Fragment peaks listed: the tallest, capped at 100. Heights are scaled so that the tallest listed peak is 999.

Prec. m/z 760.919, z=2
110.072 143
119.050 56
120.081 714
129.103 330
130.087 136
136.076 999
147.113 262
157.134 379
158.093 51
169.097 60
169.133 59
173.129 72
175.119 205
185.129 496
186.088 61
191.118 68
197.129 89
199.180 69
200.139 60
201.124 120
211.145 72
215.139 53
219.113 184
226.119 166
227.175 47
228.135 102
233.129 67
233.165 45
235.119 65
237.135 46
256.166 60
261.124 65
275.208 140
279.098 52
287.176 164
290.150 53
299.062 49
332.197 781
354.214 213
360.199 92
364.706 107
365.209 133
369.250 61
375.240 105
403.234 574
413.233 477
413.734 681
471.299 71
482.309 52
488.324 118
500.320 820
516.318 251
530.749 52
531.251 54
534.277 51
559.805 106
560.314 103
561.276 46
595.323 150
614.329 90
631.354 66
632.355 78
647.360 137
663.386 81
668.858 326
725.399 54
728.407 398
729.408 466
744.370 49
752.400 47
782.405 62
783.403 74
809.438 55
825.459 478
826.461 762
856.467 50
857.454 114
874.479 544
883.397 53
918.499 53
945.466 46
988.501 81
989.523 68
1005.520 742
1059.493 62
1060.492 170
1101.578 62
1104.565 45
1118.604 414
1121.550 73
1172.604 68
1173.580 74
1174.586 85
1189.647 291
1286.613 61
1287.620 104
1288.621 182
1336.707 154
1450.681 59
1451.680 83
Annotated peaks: 136.08: immonium Y | 500.32: y4 | 332.20: b3 | 1005.52: y8 | 120.08: immonium F | 403.23: b4 | 874.48: y7 | 185.13: b2 | 1118.60: y9 | 157.13: a2 | 129.10: y1-H2O | 668.86: y11²⁺ | 1189.65: y10 | 147.11: y1 | 516.32: b5 | 354.21: int PQK | 219.11: int FA | 226.12: int PQ | 1336.71: y11 | 595.32: y10²⁺ | 275.21: y2 | 647.36: b6 | 130.09: y1-NH3 | 488.32: a5 | 857.45: y7-NH3 | 559.81: y9²⁺ | 375.24: a4 | 614.33: int PYPQK | 988.50: y8-NH3 | 663.39: y5 | 1172.60: y10-NH3 | 191.12: int FA-CO | 233.13: int PY-CO | 261.12: int PY | 1101.58: y9-NH3 | 725.40: y12²⁺ | 482.31: y4-H2O | 744.37: b7-NH3 | 752.40: p-NH3²⁺
Sequence: ALFALMNPYPQKK [very high, 99%]
Modifications: none; Formula: C72H113N17O17S; Calculated monoisotopic mass: 1519.8221 Da; Intensity explained: 58%; Cleavages seen: 10 of 12; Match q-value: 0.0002; Source protein: Hypoxia up-regulated protein 1 (Grp170, O46067); Position in protein: 450-462; Species: Drosophila melanogaster; Order not shown by the fragments: N7-P8, P10-Q11

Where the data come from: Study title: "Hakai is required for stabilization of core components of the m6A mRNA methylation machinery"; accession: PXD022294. Organism of origin: Drosophila melanogaster. Experimental condition: strain: S2R+; material: cells; genotype: control knockdown (lacZ dsRNA). Digest: trypsin. Acquisition: HCD on Q Exactive Plus.